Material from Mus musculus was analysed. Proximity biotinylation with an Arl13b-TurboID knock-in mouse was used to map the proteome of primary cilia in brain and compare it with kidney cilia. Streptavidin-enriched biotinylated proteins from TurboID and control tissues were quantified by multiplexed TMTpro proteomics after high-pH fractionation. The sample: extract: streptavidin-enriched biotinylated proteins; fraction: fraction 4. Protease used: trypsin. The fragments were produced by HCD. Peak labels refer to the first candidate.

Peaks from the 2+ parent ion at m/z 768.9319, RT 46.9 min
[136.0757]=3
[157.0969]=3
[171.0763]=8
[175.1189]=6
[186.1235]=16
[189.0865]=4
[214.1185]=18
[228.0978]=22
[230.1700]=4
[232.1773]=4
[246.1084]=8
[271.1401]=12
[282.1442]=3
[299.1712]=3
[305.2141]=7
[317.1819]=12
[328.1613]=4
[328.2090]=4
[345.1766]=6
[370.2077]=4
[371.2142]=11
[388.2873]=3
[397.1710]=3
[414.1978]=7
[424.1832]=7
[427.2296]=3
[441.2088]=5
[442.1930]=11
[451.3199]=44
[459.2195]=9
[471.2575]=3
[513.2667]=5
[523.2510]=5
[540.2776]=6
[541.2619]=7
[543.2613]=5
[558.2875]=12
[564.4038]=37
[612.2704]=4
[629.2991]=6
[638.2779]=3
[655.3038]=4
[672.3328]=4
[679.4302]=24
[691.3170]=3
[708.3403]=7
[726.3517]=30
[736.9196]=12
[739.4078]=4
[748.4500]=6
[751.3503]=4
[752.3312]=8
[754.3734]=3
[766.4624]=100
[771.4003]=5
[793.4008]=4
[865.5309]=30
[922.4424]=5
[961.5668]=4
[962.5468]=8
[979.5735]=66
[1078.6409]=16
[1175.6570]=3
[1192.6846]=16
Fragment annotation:
  451.3199 y1+ +K(tmtpro)
  564.4038 y2+ +L
  679.4302 y3+ +D
  766.4624 y4+ +S
  865.5309 y5+ +V
  979.5735 y6+ +N
  1078.6409 y7+ +V
  1192.6846 y8+ +N
  189.0865 b2+ +ST
  246.1084 b3+ +G
  345.1766 b4+ +V
  459.2195 b5+ +N
  558.2875 b6+ +V
  672.3328 b7+ +N
  771.4003 b8+ +V
  748.4500 y4-H2O+
  961.5668 y6-H2O+
  962.5468 y6-NH3+
  1175.6570 y8-NH3+
  171.0763 b2-H2O+
  228.0978 b3-H2O+
  441.2088 b5-H2O+
  442.1930 b5-NH3+
  540.2776 b6-H2O+
  541.2619 b6-NH3+
  655.3038 b7-NH3+
  754.3734 b8-NH3+
  317.1819 a4+
  157.0969 int. GV
  186.1235 int. VN-CO
  214.1185 int. VN
  271.1401 int. GVN
  328.1613 int. NVN
  370.2077 int. GVNV
  427.2296 int. VNVN
  305.2141 tag ion
Best match: STGVNVNVSDLK(tmtpro) - 99%
Mods: a TMTpro tag on K12
Formula: C59[13C]7H114N16[15N]2O23
Monoisotopic mass: 1535.8480 Da
Precursor mass error: +0.8 ppm
Explained intensity: 77%
Bonds covered: 10 of 11
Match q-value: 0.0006
Protein match: Lysophospholipase D GDPD1 (Gdpd1, Q9CRY7)
Protein positions: 94-105
Species: Mus musculus
Order not shown by the fragments: S1-T2